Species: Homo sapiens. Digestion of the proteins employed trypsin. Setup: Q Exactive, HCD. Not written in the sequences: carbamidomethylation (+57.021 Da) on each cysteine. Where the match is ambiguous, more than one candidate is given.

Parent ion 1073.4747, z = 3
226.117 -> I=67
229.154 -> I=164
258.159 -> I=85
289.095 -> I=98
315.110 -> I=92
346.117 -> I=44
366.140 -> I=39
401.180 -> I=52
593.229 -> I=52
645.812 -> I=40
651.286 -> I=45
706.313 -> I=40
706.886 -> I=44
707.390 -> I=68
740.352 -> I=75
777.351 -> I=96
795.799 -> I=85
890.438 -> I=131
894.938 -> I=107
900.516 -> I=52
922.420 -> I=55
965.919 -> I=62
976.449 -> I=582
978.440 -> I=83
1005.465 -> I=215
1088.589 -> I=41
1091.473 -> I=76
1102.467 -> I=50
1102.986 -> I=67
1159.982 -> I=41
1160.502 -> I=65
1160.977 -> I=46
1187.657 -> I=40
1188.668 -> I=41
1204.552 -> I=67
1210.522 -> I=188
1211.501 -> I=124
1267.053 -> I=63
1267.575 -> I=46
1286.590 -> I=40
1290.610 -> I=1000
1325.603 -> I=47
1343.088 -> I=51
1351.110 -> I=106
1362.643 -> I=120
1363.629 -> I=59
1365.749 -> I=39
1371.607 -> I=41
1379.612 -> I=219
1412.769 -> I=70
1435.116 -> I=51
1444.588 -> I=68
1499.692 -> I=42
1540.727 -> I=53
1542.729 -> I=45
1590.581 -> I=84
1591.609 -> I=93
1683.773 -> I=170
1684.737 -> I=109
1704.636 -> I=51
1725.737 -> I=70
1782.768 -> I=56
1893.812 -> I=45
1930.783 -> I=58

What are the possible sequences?
ATCQGPALTDCLSCPSHASLDPVEQTCSR
Probability correct: 0.99

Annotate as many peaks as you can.
226.117 is internal GPA, 315.110 is b3-H2O, 346.117 is internal CQG, 651.286 is y5, 922.420 is y16(2+), 965.919 is y17(2+), 976.449 is y8, 1091.473 is y9, 1102.467 is y19(2+), 1159.982 is y20(2+), 1204.552 is y10, 1210.522 is y21(2+), 1267.053 is y22(2+), 1351.110 is y24(2+), 1362.643 is y12, 1379.612 is y25(2+), 1435.116 is y26-NH3(2+), 1499.692 is y13, 1683.773 is y15

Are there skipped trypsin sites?
There are none.